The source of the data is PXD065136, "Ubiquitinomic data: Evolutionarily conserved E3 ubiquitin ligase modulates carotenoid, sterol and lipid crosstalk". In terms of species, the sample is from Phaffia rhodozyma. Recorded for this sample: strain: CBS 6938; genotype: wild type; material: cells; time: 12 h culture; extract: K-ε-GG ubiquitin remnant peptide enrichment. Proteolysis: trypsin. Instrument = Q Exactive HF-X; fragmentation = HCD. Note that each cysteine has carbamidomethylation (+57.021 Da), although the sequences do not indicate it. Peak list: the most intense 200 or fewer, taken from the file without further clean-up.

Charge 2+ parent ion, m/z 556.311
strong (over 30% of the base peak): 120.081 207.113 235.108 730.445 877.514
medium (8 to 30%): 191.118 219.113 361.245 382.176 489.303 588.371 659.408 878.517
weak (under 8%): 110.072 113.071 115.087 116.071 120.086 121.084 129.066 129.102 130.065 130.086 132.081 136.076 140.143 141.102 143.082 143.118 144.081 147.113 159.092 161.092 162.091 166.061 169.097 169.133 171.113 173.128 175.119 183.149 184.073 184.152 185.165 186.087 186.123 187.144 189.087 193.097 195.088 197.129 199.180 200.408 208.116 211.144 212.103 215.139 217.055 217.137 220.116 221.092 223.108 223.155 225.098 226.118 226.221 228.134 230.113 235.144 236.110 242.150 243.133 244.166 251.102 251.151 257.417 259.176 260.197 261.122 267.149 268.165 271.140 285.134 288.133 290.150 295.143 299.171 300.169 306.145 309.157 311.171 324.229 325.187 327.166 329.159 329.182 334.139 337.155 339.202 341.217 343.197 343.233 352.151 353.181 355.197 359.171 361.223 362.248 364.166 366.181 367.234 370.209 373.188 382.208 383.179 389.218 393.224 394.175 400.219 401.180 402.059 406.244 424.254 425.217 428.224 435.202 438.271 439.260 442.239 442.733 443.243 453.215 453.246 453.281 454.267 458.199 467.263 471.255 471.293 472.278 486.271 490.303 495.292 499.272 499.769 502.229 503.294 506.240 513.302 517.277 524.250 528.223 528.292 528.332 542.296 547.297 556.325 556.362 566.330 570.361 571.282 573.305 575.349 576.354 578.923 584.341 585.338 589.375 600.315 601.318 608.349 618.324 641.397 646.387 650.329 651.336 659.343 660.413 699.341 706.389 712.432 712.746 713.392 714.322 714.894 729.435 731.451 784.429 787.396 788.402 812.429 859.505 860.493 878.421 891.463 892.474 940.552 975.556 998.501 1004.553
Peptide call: SFFAAVQTLK 99%
Modified residues: none; Theoretical neutral mass: 1110.6073 Da; Intensity explained: 76%; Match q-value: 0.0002; Protein match: Phosphoribosylformylglycinamidine synthase (A0A0F7SFA4); Location: 985-994
Labelled peaks:
  115.087 int(AA-CO)
  120.081 immonium F
  121.084 immonium F iso1
  129.102 y1-H2O
  130.086 y1-NH3
  143.082 int(AA)
  143.118 int(AV-CO)
  147.113 y1
  171.113 int(AV)
  187.144 int(TL-CO)
  191.118 int(FA-CO)
  197.129 int(TL-H2O)
  207.113 a2
  208.116 a2 iso1
  212.103 int(QT-H2O)
  215.139 int(TL)
  219.113 int(FA)
  220.116 int(FA) iso1
  228.134 int(VQ)
  230.113 int(QT)
  235.108 b2
  236.110 b2 iso1
  242.150 int(AAV)
  260.197 y2
  267.149 int(FF-CO)
  290.150 int(FAA)
  295.143 int(FF)
  299.171 int(AVQ)
  311.171 int(VQT-H2O)
  325.187 int(QTL-H2O)
  329.182 int(VQT)
  343.197 int(QTL)
  343.233 y3-H2O
  361.245 y3
  362.248 y3 iso1
  364.166 b3-H2O
  366.181 int(FFA)
  370.209 int(AAVQ)
  382.176 b3
  383.179 b3 iso1
  389.218 int(FAAV)
  400.219 int(AVQT)
  425.217 a4
  435.202 b4-H2O
  439.260 y8^2
  453.215 b4
  471.293 y4-H2O
  472.278 y4-NH3
  489.303 y4
  490.303 y4 iso1
  506.240 b5-H2O
  524.250 b5
  570.361 y5-H2O
  588.371 y5
  589.375 y5 iso1
  641.397 y6-H2O
  659.408 y6
  660.413 y6 iso1
  712.432 y7-H2O
  730.445 y7
  731.451 y7 iso1
  859.505 y8-H2O
  860.493 y8-NH3
  877.514 y8
  878.517 y8 iso1